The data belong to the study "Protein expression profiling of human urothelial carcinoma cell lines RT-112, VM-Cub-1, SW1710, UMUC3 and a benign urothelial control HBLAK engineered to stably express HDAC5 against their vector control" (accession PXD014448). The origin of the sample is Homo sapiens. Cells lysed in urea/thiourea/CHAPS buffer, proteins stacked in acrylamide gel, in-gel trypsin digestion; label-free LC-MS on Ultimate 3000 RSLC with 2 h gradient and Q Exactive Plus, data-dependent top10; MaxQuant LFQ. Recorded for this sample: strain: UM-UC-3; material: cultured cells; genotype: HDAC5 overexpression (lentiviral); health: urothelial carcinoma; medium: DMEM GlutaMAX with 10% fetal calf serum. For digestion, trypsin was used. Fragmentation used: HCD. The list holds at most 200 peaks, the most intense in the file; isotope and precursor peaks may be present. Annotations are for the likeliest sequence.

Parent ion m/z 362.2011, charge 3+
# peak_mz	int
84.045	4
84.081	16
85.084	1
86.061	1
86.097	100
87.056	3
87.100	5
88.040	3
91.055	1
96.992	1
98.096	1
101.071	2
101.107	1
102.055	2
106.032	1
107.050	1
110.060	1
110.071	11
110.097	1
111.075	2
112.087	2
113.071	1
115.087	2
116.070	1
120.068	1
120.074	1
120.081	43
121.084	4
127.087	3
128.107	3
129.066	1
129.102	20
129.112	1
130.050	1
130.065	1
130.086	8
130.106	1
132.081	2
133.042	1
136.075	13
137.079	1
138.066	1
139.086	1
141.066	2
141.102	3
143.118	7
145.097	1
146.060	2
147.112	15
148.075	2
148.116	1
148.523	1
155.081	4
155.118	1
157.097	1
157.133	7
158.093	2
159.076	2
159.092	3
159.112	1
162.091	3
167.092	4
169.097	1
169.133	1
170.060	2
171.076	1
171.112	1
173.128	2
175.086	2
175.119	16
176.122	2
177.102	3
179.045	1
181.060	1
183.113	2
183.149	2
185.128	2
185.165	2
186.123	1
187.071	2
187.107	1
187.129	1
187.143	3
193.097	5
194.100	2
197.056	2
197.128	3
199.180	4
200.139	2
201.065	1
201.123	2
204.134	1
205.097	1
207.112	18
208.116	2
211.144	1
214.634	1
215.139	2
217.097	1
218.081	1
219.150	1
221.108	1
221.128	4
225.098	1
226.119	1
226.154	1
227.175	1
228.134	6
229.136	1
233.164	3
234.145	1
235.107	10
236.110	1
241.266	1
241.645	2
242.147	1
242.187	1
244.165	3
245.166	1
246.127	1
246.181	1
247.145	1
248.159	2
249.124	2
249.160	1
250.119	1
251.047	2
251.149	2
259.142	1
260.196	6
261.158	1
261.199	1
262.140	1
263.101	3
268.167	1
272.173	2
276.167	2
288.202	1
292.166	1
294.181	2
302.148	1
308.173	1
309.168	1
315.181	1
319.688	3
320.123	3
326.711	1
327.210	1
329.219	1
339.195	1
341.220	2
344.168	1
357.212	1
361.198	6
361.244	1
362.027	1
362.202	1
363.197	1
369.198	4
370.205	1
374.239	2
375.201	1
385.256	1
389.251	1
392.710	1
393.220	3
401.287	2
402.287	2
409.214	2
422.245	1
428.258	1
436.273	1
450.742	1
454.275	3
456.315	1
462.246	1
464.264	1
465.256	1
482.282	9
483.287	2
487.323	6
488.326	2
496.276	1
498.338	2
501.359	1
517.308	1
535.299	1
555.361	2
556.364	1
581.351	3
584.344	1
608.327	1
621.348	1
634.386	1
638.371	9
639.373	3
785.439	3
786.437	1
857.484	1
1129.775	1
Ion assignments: [(175.119, "y1"), (369.198, "y2"), (482.282, "y3"), (241.645, "y3++"), (581.351, "y4"), (638.371, "y5"), (319.688, "y5++"), (785.439, "y6"), (393.220, "y6++"), (450.742, "y7++"), (185.128, "b2"), (158.093, "y1-NH3"), (465.256, "y3-NH3"), (621.348, "y5-NH3"), (157.133, "a2"), (362.202, "p+++"), (129.102, "internal GV-CO"), (157.097, "internal GV"), (159.076, "internal AD-CO"), (177.102, "internal FG-CO"), (187.071, "internal AD"), (205.097, "internal FG"), (235.107, "internal DF-CO"), (263.101, "internal DF"), (308.173, "internal LH[Carbamidomethyl]"), (320.123, "internal DFG"), (464.264, "internal GVLH[Carbamidomethyl]"), (86.097, "immonium L/I"), (88.040, "immonium D"), (110.071, "immonium H"), (112.087, "immonium R-NH3"), (120.081, "immonium F"), (129.112, "immonium R"), (87.100, "immonium L/I iso1"), (111.075, "immonium H iso1"), (121.084, "immonium F iso1"), (176.122, "y1 iso1"), (236.110, "internal DF-CO iso1"), (242.147, "y3++ iso1"), (370.205, "y2 iso1"), (483.287, "y3 iso1"), (639.373, "y5 iso1"), (786.437, "y6 iso1")]
Sequences that fit:
  LADFGVLH[Carbamidomethyl]R (moderate)
Observed mass: 1083.581 Da